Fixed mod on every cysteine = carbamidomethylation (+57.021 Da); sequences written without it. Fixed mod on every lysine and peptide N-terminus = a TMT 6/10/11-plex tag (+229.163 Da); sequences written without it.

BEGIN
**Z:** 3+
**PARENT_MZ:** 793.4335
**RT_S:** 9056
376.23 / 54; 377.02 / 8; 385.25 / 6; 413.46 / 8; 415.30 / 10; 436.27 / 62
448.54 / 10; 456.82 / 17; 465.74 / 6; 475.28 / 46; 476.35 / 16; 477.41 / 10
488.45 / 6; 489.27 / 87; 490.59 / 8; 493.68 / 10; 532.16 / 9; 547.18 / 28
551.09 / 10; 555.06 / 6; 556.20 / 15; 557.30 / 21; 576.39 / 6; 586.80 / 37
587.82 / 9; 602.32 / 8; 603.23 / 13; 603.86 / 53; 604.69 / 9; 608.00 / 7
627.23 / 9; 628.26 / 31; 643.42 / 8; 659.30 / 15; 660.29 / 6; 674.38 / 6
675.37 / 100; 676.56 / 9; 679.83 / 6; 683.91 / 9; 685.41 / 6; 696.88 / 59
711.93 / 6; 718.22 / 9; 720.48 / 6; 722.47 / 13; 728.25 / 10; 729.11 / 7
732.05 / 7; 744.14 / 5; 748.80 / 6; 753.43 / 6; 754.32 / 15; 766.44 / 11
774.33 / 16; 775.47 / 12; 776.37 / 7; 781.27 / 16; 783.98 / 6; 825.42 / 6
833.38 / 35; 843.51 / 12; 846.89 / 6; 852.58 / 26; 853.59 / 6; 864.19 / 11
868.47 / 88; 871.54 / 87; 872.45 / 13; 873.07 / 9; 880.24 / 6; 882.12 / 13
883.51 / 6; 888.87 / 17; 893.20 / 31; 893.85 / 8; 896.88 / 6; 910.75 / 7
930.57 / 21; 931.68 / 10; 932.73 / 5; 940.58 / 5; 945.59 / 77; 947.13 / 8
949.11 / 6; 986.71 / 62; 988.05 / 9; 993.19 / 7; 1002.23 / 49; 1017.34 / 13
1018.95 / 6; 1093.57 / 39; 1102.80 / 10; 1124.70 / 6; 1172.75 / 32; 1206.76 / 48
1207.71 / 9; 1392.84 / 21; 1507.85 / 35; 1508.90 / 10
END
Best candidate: TNMVPTGYLWDPDGLIK
Assignment confidence: 99%
Modifications: only the fixed ones; Elemental formula: C104[13C]8H174N22[15N]2O30S; Theoretical neutral mass: 2377.2757 Da; Mass error: +1.2 ppm; Explained intensity: 58%; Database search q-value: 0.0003; Observed mass: 2377.279 Da; Residues whose order the peaks leave open: T1-M3, P5-T6
What each peak is: 376.23 y1, 436.27 y6++, 489.27 y2, 576.39 b3, 586.80 y8++, 602.32 y3, 603.86 b9++, 643.42 y9++, 659.30 y4, 660.29 y4 isotope, 675.37 b4, 676.56 b4 isotope, 696.88 b10++, 753.43 y11++, 754.32 b11++ or b5-H2O, 774.33 y5, 852.58 y13++, 871.54 y6, 872.45 y6 isotope, 888.87 b14++, 930.57 b7, 931.68 b7 isotope, 945.59 b15++, 986.71 y7, 993.19 b16-H2O++, 1002.23 b16++, 1093.57 b8, 1172.75 y8, 1206.76 b9, 1207.71 b9 isotope, 1392.84 b10, 1507.85 b11, 1508.90 b11 isotope

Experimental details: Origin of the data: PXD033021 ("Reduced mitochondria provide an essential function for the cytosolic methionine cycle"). In terms of species, the sample is from Paratrimastix pyriformis. The digest was prepared with trypsin. Instrument: Orbitrap Fusion, CID. The fragment scans are low resolution (about ±0.5 m/z).